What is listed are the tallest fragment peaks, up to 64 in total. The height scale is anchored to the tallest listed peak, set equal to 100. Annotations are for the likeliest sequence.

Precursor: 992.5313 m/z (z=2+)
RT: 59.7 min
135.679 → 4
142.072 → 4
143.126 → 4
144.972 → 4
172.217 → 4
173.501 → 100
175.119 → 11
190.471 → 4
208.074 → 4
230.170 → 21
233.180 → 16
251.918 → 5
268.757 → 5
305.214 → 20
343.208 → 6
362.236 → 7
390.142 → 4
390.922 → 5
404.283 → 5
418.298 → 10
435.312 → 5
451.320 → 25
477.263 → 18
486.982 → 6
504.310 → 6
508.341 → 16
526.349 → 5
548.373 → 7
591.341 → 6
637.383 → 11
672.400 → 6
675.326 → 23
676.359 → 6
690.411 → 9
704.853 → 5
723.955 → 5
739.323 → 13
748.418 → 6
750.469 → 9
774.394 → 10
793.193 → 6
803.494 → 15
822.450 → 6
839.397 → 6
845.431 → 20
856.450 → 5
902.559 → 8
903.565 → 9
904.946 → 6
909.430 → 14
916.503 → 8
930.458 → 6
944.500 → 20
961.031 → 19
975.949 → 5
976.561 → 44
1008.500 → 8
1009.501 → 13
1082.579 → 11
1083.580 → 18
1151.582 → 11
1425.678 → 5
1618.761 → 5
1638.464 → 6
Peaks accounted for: 451.320 [y1 +K(+304.21)], 508.341 [y2 +G], 637.383 [y3 +E], 750.469 [y4 +I], 976.561 [y6 +PE], 362.236 [b1 +(+304.21)-G], 477.263 [b2 +D], 739.323 [b4 +M(+15.99)D], 909.430 [b6 +VA], 1008.500 [b7 +V], 675.326 [b4-CH4SO], 774.394 [b5-CH4SO], 845.431 [b6-CH4SO], 944.500 [b7-CH4SO], 305.214 [tag ion]
Top candidate: (+304.21)-GDM(+15.99)DVAVPEIEGK(+304.21) - 0.99
Modifications: a TMTpro tag on the N-terminus, oxidation on M3 and a TMTpro tag on K13 | Molecular formula: C73[13C]14H144N16[15N]4O29S | Calculated mass: 1983.0480 Da | Error: +0.0 ppm | Share of listed intensity explained: 36% | Backbone bonds with an ion: 9 of 12 | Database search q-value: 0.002 | Protein: AHNAK nucleoprotein (Ahnak, A0ABK0LFP9) | Protein positions: 1234-1246 | Measured neutral mass: 1983.048 Da | Order not fixed by the main ion series: M3-D4, V5-A6, P8-E9

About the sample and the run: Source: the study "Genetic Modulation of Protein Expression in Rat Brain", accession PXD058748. Sample organism: Rattus norvegicus. Sample details: material: whole brain. For digestion, trypsin was used. Fragment spectra were generated by HCD and measured on Orbitrap Fusion.